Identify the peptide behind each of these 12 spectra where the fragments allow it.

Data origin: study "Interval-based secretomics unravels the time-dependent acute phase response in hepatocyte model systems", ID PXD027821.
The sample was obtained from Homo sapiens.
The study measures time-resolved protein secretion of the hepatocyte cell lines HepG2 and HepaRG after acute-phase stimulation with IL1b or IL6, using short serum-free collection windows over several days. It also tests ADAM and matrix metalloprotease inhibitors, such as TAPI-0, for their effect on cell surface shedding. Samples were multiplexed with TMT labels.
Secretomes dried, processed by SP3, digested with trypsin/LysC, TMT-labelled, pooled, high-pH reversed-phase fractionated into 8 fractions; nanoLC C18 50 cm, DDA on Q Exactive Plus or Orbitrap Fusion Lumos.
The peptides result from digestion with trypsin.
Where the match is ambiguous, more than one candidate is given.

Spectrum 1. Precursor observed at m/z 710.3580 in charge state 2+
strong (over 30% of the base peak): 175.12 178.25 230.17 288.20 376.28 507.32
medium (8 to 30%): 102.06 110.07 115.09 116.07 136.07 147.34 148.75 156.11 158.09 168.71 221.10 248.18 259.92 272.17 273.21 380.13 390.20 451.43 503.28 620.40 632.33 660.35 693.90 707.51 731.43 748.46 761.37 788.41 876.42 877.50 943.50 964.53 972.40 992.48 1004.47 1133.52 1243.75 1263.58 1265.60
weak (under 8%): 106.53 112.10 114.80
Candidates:
1. (tmt)-C(cam)LEENQELR - probable
PTMs: a TMT 6/10/11-plex tag on the N-terminus and carbamidomethylation on C1
Calculated monoisotopic mass: 1418.7027 Da
Error: -0.9 ppm
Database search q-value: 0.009
Source protein: NF-kappa-B essential modulator (IKBKG, Q9Y6K9)
Position in protein: 54-62
Stretches of unproven order: N5-E7
Peak annotations: 230.17: whole tag, 175.12: y1, 288.20: y2, 761.37: b4, 503.28: b2, 390.20: b1, 632.33: b3, 102.06: Imm-E

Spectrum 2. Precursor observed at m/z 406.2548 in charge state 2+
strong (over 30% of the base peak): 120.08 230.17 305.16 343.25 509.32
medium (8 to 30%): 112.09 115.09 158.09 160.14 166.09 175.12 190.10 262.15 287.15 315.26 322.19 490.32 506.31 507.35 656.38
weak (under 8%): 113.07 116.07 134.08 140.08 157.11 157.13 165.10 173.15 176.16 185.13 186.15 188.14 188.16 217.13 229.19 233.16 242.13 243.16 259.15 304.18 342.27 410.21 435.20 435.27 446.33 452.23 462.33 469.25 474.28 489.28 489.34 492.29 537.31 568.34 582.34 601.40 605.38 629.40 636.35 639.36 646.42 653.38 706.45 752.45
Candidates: not identified

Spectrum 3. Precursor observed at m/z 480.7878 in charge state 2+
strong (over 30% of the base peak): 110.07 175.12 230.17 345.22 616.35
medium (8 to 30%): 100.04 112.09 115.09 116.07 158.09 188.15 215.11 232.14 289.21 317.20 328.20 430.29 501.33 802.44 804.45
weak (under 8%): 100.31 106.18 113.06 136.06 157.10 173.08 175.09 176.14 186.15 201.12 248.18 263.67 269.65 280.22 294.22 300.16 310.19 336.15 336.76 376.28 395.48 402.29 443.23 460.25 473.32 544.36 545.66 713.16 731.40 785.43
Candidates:
1. (tmt)-SLADLGR - probable
PTMs: a TMT 6/10/11-plex tag on the N-terminus
Calculated monoisotopic mass: 959.5603 Da
Error: +0.8 ppm
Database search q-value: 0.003
Source protein: PX domain-containing protein 1 (PXDC1, Q5TGL8)
Position in protein: 56-62
Stretches of unproven order: none
Peak annotations: 345.22: y3, 616.35: b4, 175.12: y1, 230.17: whole tag, 158.09: y1-NH3, 215.11: y2-NH3, 501.33: b3, 317.20: b1, 112.09: Imm-R-NH3, 430.29: b2, 289.21: a1, 328.20: y3-NH3, 232.14: y2, 300.16: internal LAD, 402.29: a2, 443.23: y4-NH3, 460.25: y4, 473.32: a3

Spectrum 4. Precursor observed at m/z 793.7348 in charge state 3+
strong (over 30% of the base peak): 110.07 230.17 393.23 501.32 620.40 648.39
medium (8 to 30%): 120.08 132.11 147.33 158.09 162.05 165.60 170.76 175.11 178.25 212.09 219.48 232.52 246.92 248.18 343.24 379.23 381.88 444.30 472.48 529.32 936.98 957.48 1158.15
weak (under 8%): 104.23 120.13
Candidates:
1. (tmt)-LTGFHETSNINDFSAGVANR - uncertain
Peak annotations: 110.07: Imm-H, 230.17: whole tag, 648.39: b4, 501.32: b3, 620.40: a4, 393.23: b5++, 444.30: b2

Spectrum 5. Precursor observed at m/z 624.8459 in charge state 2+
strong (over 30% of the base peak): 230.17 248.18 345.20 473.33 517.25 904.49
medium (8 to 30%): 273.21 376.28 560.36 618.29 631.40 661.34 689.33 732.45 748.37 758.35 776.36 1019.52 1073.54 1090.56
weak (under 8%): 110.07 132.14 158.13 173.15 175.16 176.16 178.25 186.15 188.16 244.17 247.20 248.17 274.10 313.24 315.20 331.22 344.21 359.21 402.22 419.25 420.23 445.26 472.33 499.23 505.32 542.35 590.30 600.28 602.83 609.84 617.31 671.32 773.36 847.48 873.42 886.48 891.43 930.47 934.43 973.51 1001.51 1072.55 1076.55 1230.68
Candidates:
1. (tmt)-DGDK(ac)GEK(tmt) - favoured
Peak annotations: 345.20: b1, 230.17: whole tag, 904.49: y6, 517.25: b3, 732.45: y4, 376.28: y1, 886.48: y6-H2O, 402.22: b2, 873.42: b6, 499.23: b3-H2O, 505.32: y2, 847.48: y5

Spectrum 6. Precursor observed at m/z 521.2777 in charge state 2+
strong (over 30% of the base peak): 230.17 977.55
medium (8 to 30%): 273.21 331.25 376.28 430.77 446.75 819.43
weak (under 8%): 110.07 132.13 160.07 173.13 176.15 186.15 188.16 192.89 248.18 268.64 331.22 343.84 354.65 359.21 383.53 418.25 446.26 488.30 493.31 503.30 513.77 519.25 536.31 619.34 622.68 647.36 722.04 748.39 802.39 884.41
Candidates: none found

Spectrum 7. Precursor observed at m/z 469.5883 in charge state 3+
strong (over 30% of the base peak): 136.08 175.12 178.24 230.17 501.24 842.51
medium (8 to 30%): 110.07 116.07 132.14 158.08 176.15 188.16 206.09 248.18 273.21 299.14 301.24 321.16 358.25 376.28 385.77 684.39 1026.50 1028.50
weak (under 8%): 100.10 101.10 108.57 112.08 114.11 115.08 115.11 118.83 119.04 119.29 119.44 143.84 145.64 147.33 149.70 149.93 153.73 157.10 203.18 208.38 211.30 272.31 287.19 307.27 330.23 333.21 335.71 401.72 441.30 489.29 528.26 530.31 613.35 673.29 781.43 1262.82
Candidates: not identified

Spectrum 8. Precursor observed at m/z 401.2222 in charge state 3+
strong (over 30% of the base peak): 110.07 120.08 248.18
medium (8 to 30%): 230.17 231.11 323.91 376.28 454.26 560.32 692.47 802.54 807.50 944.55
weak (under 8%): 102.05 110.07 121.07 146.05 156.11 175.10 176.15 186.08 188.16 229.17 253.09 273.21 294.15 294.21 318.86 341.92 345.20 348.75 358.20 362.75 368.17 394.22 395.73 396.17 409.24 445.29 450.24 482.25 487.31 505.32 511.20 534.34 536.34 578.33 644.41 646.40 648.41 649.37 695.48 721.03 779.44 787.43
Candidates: no reliable match

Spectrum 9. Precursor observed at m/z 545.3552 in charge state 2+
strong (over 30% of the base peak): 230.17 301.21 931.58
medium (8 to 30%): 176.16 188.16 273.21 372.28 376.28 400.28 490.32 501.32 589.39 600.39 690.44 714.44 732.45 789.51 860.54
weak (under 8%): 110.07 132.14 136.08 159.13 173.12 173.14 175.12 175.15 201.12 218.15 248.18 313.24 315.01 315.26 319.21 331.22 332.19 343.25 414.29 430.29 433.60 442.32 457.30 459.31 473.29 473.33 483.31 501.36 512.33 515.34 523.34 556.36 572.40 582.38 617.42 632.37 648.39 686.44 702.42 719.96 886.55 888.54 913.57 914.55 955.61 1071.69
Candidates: unassigned

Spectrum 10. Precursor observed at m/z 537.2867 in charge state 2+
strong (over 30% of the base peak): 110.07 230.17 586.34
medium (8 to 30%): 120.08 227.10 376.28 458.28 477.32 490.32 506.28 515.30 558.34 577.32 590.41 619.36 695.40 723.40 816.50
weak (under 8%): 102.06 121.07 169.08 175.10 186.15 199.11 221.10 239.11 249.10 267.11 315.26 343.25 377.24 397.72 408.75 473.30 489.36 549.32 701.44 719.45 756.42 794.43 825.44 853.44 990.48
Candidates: none found

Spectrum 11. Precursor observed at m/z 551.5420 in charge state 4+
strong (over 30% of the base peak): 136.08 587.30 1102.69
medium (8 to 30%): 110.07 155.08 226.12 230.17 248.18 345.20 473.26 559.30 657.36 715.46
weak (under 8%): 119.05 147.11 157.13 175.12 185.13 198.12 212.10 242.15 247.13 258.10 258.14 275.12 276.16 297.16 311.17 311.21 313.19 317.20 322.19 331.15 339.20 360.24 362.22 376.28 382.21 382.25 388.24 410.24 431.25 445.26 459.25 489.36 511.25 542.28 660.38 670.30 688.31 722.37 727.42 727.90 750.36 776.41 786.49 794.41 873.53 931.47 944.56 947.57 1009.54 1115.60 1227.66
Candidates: unidentified

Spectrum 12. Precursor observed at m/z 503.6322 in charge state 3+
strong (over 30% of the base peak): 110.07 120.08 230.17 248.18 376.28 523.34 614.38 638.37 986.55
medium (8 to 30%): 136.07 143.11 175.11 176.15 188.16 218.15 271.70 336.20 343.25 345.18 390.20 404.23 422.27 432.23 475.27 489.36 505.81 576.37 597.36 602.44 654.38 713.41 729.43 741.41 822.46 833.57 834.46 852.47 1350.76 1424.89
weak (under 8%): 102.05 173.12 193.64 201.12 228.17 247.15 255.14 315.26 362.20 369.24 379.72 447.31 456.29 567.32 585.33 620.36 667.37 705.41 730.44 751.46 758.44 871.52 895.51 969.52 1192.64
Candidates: no reliable match